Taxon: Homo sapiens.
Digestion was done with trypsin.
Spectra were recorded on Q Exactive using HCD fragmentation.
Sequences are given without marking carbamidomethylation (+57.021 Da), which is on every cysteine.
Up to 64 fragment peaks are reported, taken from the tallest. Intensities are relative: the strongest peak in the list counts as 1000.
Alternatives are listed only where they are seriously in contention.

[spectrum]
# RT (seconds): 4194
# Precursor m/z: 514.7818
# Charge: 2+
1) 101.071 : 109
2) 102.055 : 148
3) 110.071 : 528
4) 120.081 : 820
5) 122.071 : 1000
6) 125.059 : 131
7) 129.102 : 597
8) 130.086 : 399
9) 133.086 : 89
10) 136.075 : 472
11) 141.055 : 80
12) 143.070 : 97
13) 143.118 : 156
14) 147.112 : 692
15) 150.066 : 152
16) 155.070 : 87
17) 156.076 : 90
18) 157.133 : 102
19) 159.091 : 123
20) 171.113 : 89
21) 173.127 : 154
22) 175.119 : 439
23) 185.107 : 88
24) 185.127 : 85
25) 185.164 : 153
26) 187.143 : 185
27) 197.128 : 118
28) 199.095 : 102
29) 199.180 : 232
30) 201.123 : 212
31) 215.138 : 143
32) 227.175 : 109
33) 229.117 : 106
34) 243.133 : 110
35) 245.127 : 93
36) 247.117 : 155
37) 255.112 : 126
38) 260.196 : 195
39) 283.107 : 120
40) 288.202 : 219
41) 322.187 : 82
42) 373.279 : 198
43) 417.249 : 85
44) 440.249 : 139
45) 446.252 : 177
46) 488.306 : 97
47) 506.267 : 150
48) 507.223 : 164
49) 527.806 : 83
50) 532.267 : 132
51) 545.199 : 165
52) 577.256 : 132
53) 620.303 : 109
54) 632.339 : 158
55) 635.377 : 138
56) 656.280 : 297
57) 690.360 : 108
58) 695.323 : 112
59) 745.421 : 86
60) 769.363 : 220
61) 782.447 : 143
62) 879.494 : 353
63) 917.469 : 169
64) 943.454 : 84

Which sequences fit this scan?
1. EINSPN[Deamidated]LLK: 95%

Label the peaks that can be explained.
102.055: a(1); 129.102: y(1)-18; 130.086: y(1)-17; 147.112: y(1); 215.138: a(2); 243.133: b(2); 260.196: y(2); 373.279: y(3); 488.306: y(4); 506.267: p-17(2+); 656.280: b(6); 769.363: b(7)

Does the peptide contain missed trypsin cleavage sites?
No, none.